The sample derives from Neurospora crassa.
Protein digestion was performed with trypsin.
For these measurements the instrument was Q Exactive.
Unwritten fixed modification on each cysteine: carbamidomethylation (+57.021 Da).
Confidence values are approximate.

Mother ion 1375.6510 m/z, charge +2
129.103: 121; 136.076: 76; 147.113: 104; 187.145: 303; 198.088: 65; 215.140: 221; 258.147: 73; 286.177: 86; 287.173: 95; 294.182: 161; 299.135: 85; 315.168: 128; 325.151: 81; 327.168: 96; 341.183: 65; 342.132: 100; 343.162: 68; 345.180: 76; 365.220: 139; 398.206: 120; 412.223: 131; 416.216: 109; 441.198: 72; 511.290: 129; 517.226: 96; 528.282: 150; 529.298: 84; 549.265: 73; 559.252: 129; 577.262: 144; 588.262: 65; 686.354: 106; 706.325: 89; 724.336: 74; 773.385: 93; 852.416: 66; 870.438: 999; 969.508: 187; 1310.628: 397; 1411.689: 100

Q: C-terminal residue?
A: The residue is lysine (K).

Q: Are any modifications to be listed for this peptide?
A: No, none to report.

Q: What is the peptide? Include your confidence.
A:
  TIASGVTGDSYTWTPEDVPSGTYAFK, 99%

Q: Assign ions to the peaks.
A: 870.44 y(8) | 1310.63 y(12) | 187.15 a(2) | 215.14 b(2) | 969.51 y(9) | 294.18 y(2) | 528.28 y(4) | 577.26 int. PSGTYA | 365.22 y(3) | 412.22 b(5)-H2O | 511.29 b(6)-H2O | 315.17 int. ASGV | 129.10 y(1)-H2O | 686.35 y(6) | 147.11 y(1) | 342.13 int. PED | 1411.69 y(13) | 773.39 y(7) | 286.18 b(3) | 529.30 b(6) | 345.18 int. SGVT | 136.08 Y immonium | 258.15 int. GVT | 441.20 int. PEDV | 343.16 int. PSGT | 341.18 int. VPSG

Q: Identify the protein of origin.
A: Anchored cell wall protein 2 (acw-2, Q7SGG5), residues 63 to 88.

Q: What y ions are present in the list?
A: y1, y2, y3, y4, y6, y7, y8, y9, y12 and y13.

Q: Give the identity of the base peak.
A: m/z: 870.438 | Ion: y(8) | Description: the last 8 residues (PSGTYAFK), charge 1+

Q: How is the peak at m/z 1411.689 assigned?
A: m/z 1411.689 is assigned as y(13), that is, the last 13 residues (TPEDVPSGTYAFK), charge 1+.